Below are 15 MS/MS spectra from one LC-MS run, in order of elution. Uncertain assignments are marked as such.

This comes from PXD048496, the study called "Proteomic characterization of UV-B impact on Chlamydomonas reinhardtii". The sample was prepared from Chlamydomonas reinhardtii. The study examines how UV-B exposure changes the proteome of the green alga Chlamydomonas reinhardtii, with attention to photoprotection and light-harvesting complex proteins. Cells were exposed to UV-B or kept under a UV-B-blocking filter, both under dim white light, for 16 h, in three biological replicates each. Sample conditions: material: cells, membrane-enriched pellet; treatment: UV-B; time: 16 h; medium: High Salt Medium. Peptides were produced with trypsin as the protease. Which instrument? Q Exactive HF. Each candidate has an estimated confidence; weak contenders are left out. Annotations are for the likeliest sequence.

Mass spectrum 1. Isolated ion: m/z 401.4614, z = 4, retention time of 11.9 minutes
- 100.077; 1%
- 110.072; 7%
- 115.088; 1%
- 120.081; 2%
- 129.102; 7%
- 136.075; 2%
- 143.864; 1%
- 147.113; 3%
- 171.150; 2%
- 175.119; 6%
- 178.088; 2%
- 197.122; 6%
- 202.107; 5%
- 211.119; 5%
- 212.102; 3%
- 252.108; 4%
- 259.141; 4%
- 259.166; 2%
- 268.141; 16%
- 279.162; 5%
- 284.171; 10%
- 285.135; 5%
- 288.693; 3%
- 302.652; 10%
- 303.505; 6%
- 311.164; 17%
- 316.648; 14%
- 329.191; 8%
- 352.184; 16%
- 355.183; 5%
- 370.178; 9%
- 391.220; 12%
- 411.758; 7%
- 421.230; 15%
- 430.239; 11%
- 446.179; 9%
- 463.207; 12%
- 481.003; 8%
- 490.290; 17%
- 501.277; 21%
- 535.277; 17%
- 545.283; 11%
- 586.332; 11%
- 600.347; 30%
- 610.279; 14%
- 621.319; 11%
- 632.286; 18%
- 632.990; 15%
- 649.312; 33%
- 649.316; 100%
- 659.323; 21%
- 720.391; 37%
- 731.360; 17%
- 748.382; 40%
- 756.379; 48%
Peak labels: 649.316: b5; 756.379: y6; 748.382: b6; 720.391: a6; 659.323: y5; 632.286: b5-NH3; 535.277: b4; 731.360: b6-NH3; 268.141: b4++; 421.230: b3; 316.648: b5-NH3++; 463.207: int. PNNH; 545.283: y4; 621.319: a5; 284.171: b2; 370.178: y6-NH3++; 129.102: y1-H2O; 110.072: Imm-H; 211.119: b3++; 285.135: int. HF; 252.108: int. HN; 147.113: y1; 212.102: int. PN; 120.081: Imm-F; 100.077: a1
Candidate peptides:
1. [Formyl]-VRHNNVVPNNHFK (90%)
Modified residues: formylation on the N-terminus | Precursor mass error: -0.6 ppm | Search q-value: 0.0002 | From protein: 60S ribosomal protein L13 (CHLRE_14g630100v5, A8IUV7)

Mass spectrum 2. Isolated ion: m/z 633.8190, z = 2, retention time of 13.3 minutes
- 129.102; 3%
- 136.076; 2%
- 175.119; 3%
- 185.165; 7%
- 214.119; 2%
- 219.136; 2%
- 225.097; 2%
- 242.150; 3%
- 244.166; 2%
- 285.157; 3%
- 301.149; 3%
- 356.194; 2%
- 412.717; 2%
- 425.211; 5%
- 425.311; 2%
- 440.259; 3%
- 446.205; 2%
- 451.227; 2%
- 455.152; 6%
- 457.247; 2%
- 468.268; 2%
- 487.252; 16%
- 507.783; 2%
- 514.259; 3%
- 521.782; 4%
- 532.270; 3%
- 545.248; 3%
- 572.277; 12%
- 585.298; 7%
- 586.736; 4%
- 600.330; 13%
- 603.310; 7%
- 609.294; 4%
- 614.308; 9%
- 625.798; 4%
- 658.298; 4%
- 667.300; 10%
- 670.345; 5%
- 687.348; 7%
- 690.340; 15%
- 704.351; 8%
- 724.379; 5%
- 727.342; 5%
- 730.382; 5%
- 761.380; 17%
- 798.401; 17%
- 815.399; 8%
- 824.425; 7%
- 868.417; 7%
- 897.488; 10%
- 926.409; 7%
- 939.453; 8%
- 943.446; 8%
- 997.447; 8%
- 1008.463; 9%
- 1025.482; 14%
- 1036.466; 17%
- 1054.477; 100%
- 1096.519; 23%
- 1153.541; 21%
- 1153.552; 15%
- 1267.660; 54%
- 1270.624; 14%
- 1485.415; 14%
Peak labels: 1054.477: y10; 1036.466: y10-H2O; 487.252: y5; 1153.552: y11; 600.330: y6; 667.300: b6; 939.453: y9; 824.425: y8; 185.165: a2; 455.152: int. DDSH; 425.211: b4-H2O; 129.102: y1-H2O; 301.149: y3; 412.717: y8++
Candidate peptides:
1. IVDDSHISVD[Dehydrated]GK (35%)
2. something else (65%)

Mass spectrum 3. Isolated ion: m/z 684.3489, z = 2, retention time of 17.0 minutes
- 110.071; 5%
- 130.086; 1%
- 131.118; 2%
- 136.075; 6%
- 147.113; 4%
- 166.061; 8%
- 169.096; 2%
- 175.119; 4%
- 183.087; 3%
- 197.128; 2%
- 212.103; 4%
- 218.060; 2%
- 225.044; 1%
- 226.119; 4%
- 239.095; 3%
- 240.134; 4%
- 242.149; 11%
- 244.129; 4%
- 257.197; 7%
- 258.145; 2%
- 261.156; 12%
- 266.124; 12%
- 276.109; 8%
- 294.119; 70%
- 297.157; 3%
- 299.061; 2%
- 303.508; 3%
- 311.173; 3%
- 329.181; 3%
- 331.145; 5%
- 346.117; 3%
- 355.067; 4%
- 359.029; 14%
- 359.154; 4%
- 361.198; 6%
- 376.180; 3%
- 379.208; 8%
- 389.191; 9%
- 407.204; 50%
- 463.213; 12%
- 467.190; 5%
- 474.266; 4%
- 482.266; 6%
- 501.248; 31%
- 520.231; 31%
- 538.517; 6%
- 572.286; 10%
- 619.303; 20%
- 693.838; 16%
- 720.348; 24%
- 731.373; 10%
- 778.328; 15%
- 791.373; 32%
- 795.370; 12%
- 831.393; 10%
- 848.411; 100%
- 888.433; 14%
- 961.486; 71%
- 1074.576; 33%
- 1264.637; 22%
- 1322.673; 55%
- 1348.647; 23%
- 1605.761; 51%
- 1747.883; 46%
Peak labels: 848.411: y9; 961.486: y10; 294.119: b2; 407.204: b3; 1074.576: y11; 520.231: y5; 720.348: y7; 619.303: y6; 463.213: y4; 261.156: y2; 266.124: a2; 242.149: int. QL; 831.393: y9-NH3; 731.373: b7-H2O; 389.191: b3-H2O; 166.061: b1; 276.109: b2-H2O; 379.208: a3; 110.071: Imm-H; 147.113: y1; 359.154: y3-NH3; 244.129: y2-NH3; 240.134: int. TVG-H2O; 329.181: int. GATV; 376.180: y3; 258.145: int. TVG; 130.086: y1-NH3
Candidate peptides:
1. [Formyl]-HQLIGATVGSDNK (90%)
Modified residues: formylation on the N-terminus | Precursor mass error: -0.6 ppm | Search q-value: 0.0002 | From protein: Oxygen-evolving enhancer protein 2, chloroplastic (PSBP, P11471)

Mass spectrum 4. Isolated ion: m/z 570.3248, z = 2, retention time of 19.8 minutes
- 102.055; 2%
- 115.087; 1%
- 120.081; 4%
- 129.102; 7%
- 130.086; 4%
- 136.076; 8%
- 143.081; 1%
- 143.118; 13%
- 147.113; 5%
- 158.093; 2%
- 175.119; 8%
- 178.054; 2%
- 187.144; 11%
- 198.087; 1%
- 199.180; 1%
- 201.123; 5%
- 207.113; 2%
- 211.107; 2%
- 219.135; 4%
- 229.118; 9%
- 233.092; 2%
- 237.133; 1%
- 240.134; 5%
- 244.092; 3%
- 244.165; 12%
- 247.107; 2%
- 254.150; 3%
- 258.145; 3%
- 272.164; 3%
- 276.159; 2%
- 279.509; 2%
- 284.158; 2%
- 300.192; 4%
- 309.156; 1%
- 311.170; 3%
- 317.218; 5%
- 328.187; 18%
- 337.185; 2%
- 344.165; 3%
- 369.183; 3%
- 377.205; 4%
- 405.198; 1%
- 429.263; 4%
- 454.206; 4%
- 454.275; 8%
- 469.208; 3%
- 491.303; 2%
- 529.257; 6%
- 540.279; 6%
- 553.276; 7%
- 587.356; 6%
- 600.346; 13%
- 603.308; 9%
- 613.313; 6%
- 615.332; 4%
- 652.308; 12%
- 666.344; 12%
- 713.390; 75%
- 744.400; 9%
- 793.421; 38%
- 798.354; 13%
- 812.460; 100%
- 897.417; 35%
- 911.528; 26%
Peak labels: 812.460: y8; 713.390: y7; 911.528: y9; 328.187: b3; 229.118: b2; 454.275: y4; 129.102: y1-H2O; 147.113: y1; 317.218: y3; 201.123: a2; 130.086: y1-NH3; 615.332: b6; 300.192: a3; 211.107: b2-H2O; 102.055: a1
Candidate peptides:
1. [Formyl]-TVVVSTAHGLK (85%)
2. something else (15%)
Modified residues: formylation on the N-terminus | Precursor mass error: +0.4 ppm | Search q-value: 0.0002 | From protein: threonine synthase (CHLRE_10g451900v5, A8HZZ1)

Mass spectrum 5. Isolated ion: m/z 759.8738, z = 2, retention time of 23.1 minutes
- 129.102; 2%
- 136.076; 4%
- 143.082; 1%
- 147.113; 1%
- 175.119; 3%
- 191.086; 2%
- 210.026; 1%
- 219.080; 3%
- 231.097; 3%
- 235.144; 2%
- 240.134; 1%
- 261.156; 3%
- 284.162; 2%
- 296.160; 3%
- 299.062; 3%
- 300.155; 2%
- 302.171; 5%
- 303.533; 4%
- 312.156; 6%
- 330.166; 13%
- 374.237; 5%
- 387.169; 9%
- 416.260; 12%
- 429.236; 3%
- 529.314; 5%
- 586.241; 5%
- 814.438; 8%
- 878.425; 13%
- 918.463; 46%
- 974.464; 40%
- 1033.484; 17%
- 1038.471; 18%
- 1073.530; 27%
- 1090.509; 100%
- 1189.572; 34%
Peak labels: 1090.509: y12; 918.463: y10; 1189.572: y13; 1033.484: y11; 330.166: b3; 416.260: y4; 312.156: b3-H2O; 302.171: a3; 231.097: b2; 429.236: b4; 175.119: y1; 143.082: int. AA
Candidate peptides:
1. [Formyl]-TTVVGDGSTAADVAAR (35%)
2. something else (65%)

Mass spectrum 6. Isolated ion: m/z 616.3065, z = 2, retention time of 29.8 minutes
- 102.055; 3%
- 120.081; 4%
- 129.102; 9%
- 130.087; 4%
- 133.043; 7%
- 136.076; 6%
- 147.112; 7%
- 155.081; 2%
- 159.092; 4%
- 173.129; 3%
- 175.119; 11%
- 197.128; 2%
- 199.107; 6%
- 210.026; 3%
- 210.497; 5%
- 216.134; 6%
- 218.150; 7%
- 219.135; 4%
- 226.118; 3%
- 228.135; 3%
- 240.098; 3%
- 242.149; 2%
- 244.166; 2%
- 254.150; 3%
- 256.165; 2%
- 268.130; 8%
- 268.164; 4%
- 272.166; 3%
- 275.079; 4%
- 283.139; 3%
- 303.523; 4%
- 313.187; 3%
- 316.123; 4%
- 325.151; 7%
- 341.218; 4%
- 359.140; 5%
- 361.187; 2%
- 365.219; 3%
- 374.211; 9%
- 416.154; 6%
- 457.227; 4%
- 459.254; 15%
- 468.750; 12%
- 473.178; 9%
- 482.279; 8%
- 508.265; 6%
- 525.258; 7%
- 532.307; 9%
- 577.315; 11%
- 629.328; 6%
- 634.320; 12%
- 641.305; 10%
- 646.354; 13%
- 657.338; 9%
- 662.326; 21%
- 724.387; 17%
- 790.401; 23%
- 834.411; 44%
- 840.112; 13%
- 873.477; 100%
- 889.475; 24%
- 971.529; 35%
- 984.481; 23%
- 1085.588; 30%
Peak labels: 873.477: y9; 646.354: y6; 473.178: b5; 129.102: y1-H2O; 532.307: y5; 147.112: y1; 218.150: y2; 133.043: Imm-C(cam); 629.328: y6-NH3; 416.154: b4; 199.107: b2; 359.140: b3; 275.079: int. C[Carbamidomethyl]GG; 130.087: y1-NH3; 316.123: int. NSN; 228.135: int. GGL
Candidate peptides:
1. [Formyl]-GLC[Carbamidomethyl]GGLNSNIAK (90%)
Modified residues: formylation on the N-terminus and carbamidomethylation on C3 | Precursor mass error: -3.4 ppm | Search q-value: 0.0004 | From protein: F-ATPase gamma subunit (CHLRE_15g635850v5, A0A2K3CWG2)

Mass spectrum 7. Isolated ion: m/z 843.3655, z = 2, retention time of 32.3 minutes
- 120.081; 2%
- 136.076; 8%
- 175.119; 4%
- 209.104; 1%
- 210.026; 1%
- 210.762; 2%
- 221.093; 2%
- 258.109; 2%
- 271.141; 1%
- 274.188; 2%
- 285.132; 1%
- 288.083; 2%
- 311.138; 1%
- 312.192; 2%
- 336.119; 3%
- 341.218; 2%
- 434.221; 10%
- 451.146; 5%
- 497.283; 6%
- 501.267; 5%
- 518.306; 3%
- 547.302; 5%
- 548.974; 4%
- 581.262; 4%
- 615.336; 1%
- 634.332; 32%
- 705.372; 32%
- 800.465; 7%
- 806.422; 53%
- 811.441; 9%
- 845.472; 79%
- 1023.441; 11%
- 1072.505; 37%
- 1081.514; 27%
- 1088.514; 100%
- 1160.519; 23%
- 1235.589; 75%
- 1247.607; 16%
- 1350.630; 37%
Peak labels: 1088.514: y10; 1235.589: y11; 806.422: y7; 1350.630: y12; 634.332: y5; 705.372: y6; 434.221: y3; 136.076: Imm-Y; 451.146: b4; 547.302: y4; 175.119: y1; 336.119: b3; 274.188: y2; 221.093: b2; 120.081: Imm-F; 288.083: int. GDD
Candidate peptides:
1. YGDDFD[Dehydrated]GQTASLC[Carbamidomethyl]VR (85%)
2. something else (15%)
Modified residues: dehydration on D6 and carbamidomethylation on C13 | Precursor mass error: +0.8 ppm | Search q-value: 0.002

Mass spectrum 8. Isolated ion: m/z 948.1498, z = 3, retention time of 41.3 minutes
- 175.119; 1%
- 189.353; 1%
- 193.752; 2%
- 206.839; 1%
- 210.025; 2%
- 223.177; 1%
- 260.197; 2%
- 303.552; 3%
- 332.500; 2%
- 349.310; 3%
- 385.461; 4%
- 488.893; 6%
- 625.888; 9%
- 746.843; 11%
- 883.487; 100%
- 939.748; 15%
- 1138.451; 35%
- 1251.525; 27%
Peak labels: 1138.451: b11; 1251.525: b12; 746.843: b15++; 260.197: y2
Candidate peptides:
1. [Formyl]-SADGDEGGRHQLIGATVGSDNKLYIIK (35%)
2. something else (65%)

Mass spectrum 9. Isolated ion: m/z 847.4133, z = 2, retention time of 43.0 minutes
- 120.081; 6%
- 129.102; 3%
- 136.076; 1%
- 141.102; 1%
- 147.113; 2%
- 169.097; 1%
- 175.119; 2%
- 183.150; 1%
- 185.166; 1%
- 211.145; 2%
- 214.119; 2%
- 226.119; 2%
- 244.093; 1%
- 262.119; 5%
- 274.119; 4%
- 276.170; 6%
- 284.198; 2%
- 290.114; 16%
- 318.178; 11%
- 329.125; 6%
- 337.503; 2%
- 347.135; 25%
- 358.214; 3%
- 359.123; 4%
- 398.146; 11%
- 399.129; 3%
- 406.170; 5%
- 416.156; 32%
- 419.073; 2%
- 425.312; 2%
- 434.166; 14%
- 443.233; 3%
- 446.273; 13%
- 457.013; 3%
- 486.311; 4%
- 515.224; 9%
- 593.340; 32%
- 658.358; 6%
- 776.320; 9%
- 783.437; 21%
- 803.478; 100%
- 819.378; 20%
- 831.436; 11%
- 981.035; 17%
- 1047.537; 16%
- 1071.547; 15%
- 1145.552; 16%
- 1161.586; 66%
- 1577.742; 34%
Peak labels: 803.478: y7; 1161.586: y10; 593.340: y5; 416.156: b4-H2O; 347.135: b3; 290.114: b2; 434.166: b4; 446.273: y4; 318.178: y3; 776.320: b7; 515.224: b5-H2O; 276.170: int. FK; 120.081: Imm-F; 329.125: b3-H2O; 406.170: a4; 262.119: a2; 359.123: int. NED; 486.311: int. PIFK; 358.214: int. PIF; 129.102: y1-H2O; 211.145: int. PI; 147.113: y1; 214.119: int. VN; 244.093: int. NE; 183.150: int. PI-CO
Candidate peptides:
1. [Formyl]-NFGSVNEDPIFKGNK (85%)
2. something else (15%)
Modified residues: formylation on the N-terminus | Precursor mass error: +0.8 ppm | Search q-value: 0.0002 | From protein: Chlorophyll a-b binding protein, chloroplastic (LhcI-3, Q75VY8)

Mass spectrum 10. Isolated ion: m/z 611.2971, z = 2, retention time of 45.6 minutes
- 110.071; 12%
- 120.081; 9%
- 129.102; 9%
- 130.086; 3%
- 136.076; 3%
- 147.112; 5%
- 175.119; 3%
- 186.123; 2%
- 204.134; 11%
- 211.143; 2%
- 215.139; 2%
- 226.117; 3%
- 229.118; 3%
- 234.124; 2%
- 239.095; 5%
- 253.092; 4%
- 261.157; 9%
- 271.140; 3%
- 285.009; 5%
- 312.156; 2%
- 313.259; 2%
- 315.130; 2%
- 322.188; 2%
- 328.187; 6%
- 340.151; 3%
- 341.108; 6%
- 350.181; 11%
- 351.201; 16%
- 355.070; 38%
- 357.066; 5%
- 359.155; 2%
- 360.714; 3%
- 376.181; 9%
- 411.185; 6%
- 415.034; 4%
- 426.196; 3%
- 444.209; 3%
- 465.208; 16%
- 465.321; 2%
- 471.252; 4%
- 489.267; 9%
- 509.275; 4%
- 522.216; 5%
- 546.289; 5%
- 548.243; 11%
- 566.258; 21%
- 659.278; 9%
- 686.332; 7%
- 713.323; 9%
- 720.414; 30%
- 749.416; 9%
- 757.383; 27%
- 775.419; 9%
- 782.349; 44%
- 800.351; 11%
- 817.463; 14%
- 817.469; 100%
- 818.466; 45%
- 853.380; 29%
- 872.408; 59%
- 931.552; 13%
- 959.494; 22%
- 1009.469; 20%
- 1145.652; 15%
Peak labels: 872.408: y8; 782.349: b7-H2O; 853.380: b8-H2O; 757.383: y7; 566.258: b5; 1009.469: y9; 465.208: b4; 351.201: y3; 110.071: Imm-H; 548.243: b5-H2O; 350.181: b3; 800.351: b7; 204.134: y2; 129.102: y1-H2O; 120.081: Imm-F; 713.323: b6; 147.112: y1; 253.092: int. HD; 509.275: y5; 130.086: y1-NH3; 186.123: y2-H2O; 322.188: a3
Candidate peptides:
1. [Formyl]-ALHDTFSAFGK (85%)
2. something else (15%)
Modified residues: formylation on the N-terminus | Precursor mass error: -2.4 ppm | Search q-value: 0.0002

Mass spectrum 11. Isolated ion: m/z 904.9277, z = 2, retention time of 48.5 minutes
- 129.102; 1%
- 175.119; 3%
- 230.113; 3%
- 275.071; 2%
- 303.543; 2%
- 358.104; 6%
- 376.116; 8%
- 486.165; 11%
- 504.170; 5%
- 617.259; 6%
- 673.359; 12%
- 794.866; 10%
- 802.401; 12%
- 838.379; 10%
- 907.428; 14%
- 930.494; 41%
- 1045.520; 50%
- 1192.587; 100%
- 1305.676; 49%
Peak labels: 1192.587: y9; 1045.520: y8; 1305.676: y10; 930.494: y7; 802.401: y6; 673.359: y5; 486.165: b4-H2O; 376.116: b3; 617.259: b5; 358.104: b3-H2O; 504.170: b4; 175.119: y1; 230.113: int. TQ; 275.071: b2
Candidate peptides:
1. [Formyl]-MDTQLFDKEEQLQR (90%)
Modified residues: formylation on the N-terminus | Precursor mass error: -0.1 ppm | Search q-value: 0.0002 | From protein: Sigma 54 modulation/S30EA ribosomal protein C-terminal domain-containing protein (CHLRE_05g237450v5, A0A2K3DSW0)

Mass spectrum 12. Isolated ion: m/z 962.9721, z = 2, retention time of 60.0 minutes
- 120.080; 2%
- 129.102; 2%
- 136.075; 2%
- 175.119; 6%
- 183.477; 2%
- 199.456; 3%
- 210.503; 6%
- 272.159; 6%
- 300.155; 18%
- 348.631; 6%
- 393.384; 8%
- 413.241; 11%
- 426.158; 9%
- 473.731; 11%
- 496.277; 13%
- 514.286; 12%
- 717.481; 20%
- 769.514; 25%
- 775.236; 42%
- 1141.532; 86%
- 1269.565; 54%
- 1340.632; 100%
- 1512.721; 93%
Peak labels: 1340.632: y11; 1512.721: y13; 1141.532: y9; 300.155: b3; 496.277: b5-H2O; 514.286: b5; 413.241: b4; 272.159: a3; 175.119: y1; 136.075: Imm-Y
Candidate peptides:
1. [Formyl]-SAILTAAQC[Carbamidomethyl]ATYDEVKR (35%)
2. something else (65%)

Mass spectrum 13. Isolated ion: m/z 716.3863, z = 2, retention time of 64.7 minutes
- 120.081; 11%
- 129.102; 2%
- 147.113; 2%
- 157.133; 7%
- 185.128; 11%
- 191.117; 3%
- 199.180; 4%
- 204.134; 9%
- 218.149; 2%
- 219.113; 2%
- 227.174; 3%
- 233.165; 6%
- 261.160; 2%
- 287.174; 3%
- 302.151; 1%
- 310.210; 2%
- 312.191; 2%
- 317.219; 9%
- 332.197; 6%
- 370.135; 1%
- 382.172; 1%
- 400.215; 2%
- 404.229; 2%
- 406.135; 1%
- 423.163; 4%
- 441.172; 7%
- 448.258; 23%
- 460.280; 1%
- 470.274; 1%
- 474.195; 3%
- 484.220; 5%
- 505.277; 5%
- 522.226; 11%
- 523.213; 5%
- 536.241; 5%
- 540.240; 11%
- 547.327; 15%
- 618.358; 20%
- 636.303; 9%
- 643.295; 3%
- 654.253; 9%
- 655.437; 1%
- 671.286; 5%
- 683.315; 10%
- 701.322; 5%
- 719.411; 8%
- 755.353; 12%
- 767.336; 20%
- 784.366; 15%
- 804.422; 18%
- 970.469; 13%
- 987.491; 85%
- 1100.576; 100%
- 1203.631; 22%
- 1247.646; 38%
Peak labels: 1100.576: y11; 987.491: y10; 1247.646: y12; 448.258: y4; 618.358: y6; 547.327: y5; 970.469: y10-NH3; 120.081: Imm-F; 185.128: b2; 317.219: y3; 204.134: y2; 719.411: y7; 157.133: a2; 332.197: b3; 233.165: int. FL-CO; 191.117: int. AF-CO; 219.113: int. AF; 129.102: y1-H2O; 261.160: int. FL; 147.113: y1; 382.172: int. LD[Dehydrated]GN; 302.151: int. AVM; 370.135: int. D[Dehydrated]GNT
Candidate peptides:
1. IAFLD[Dehydrated]GNTAVMLGK (85%)
2. something else (15%)
Modified residues: dehydration on D5 | Precursor mass error: -0.8 ppm | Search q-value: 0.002

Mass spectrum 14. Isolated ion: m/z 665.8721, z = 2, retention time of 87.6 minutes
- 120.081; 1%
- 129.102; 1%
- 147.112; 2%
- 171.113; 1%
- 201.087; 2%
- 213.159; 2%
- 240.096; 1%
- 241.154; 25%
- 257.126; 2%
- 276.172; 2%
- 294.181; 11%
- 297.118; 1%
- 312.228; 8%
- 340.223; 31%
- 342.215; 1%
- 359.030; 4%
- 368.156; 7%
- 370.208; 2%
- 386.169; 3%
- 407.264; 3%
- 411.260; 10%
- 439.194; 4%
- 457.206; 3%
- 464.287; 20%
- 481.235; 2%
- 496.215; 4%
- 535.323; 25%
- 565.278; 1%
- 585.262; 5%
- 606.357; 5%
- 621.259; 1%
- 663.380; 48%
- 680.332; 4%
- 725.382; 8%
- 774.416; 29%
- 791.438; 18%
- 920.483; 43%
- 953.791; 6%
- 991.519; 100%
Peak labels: 991.519: y10; 663.380: y7; 920.483: y9; 340.223: b3; 774.416: y8-NH3; 535.323: y5; 241.154: b2; 464.287: y4; 791.438: y8; 294.181: y2; 411.260: b4; 312.228: a3; 725.382: b7; 606.357: y6; 407.264: y3; 386.169: int. AEQG; 213.159: a2; 276.172: y2-H2O; 257.126: int. QGA; 147.112: y1; 201.087: int. AE; 129.102: y1-H2O; 120.081: Imm-F; 171.113: int. VA
Candidate peptides:
1. [Formyl]-VLVAEQGAAGLFK (90%)
Modified residues: formylation on the N-terminus | Precursor mass error: +0.3 ppm | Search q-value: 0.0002 | From protein: CR057 protein (CHLRE_03g172300v5, Q84X74)

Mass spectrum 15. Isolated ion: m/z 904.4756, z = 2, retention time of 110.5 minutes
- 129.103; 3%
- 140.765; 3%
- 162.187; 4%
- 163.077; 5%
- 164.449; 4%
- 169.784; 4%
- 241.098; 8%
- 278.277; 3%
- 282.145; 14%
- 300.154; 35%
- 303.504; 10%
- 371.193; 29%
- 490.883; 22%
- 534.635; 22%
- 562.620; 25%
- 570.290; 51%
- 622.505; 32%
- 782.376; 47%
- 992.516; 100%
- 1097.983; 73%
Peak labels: 992.516: y9; 570.290: b6; 782.376: y7; 300.154: b3; 371.193: b4; 282.145: b3-H2O; 129.103: y1-H2O
Candidate peptides:
1. [Formyl]-GTIAQAFVPIVC[Carbamidomethyl]GTAFK (40%)
2. something else (60%)